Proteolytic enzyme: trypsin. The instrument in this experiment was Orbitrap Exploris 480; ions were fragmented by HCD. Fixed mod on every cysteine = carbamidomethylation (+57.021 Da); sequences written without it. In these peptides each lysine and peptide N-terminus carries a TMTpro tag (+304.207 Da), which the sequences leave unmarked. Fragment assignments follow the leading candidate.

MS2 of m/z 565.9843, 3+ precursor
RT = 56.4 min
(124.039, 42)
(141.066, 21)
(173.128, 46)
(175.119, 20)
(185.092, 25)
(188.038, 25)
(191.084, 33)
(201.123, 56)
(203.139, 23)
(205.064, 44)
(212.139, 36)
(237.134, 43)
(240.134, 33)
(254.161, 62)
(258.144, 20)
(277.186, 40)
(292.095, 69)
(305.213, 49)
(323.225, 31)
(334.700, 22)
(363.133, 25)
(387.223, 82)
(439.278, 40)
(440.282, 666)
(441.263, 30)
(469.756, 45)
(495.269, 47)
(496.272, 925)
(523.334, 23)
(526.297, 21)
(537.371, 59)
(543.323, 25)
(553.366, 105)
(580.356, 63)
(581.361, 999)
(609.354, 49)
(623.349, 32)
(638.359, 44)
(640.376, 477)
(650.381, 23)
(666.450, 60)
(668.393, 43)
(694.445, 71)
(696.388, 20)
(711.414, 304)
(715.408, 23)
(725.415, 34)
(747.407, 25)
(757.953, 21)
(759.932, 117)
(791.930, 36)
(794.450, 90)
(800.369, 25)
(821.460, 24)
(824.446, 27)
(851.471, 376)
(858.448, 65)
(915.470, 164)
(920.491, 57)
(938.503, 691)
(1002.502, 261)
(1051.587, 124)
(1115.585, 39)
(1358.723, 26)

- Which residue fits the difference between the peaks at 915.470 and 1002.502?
  gap=87.032; residue=serine (S); residue mass=87.032

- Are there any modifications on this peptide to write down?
  Yes, list oxidation on M6.

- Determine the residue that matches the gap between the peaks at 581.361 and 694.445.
  Subtraction gives 113.084, which matches the residue mass of leucine or isoleucine (L/I) (113.084).

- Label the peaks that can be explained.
  203.139 [y2], 240.134 [internal-ISG-H2O], 258.144 [internal-ISG], 292.095 [internal-SGM[Oxidation]], 305.213 [cleaved tag], 363.133 [internal-SGM[Oxidation]A], 387.223 [y4], 526.297 [y5-NH3], 543.323 [y5], 553.366 [a2], 581.361 [b2], 623.349 [y6-NH3], 640.376 [y6], 666.450 [a3], 694.445 [b3], 711.414 [y7], 747.407 [b11(2+)], 794.450 [y8-CH4SO], 851.471 [y9-CH4SO], 858.448 [y8], 915.470 [y9], 938.503 [y10-CH4SO], 1002.502 [y10], 1051.587 [y11-CH4SO], 1115.585 [y11]

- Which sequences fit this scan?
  {"IYISGM[Oxidation]APRPSLA": 0.99}

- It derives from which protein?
  Vitronectin (VTN, P04004), residues 354 to 366.

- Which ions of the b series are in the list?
  b2, b3 and b11.